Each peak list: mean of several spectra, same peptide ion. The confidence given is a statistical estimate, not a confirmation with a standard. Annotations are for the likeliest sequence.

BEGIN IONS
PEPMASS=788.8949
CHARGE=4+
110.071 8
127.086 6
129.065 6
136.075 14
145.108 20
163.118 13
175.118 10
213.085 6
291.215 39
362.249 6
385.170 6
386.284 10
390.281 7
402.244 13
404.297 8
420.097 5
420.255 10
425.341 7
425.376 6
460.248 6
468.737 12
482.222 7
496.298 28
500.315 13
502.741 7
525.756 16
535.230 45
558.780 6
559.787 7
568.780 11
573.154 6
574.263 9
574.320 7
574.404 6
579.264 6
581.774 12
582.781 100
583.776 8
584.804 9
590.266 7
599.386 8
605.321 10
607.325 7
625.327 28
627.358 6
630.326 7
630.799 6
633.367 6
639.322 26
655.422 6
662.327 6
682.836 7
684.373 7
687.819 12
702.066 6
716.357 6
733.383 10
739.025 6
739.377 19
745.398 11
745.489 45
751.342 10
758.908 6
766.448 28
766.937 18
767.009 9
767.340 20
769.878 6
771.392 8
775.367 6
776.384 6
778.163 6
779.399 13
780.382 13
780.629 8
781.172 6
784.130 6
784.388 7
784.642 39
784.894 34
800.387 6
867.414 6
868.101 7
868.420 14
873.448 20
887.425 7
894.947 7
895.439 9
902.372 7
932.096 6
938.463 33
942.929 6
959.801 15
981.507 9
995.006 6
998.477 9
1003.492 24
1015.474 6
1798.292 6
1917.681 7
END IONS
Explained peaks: {"175.12": "y1", "496.30": "y4", "625.33": "y5", "739.38": "y6", "868.42": "y7", "981.51": "y8", "627.36": "y9 2+", "684.37": "y10 2+", "894.95": "y13 2+", "938.46": "y14 2+", "995.01": "y15 2+", "873.45": "y19 3+", "959.80": "y22 3+", "535.23": "b4", "468.74": "b6 2+", "525.76": "b7 2+", "582.78": "b8 2+", "639.32": "b9 2+", "682.84": "b10 2+", "932.10": "b20 3+", "607.33": "y5-H2O", "574.26": "b8-NH3 2+", "630.33": "b9-H2O 2+", "630.80": "b9-NH3 2+", "784.39": "prec-H2O 4+", "784.64": "prec-NH3 4+", "386.28": "internal K(+144.10)L", "402.24": "internal K(+144.10)E", "110.07": "imm. H", "145.11": "cleaved tag", "784.89": "prec-NH3 4+ 13C", "895.44": "y13 2+ 13C"}
Sequences that fit:
* (+144.10)-MSGDK(+144.10)ENNISC(+57.02)FNNK(+144.10)LENEHIAR | very high, 99%
Formula: C123[13C]9H214N39[15N]3O43S2; Monoisotopic mass: 3151.5504 Da; Order not shown by the fragments: S2-D4, K5-E6, C11-N13, I21-A22

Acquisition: The sample comes from Plasmodium falciparum. Fragment ions were generated by HCD.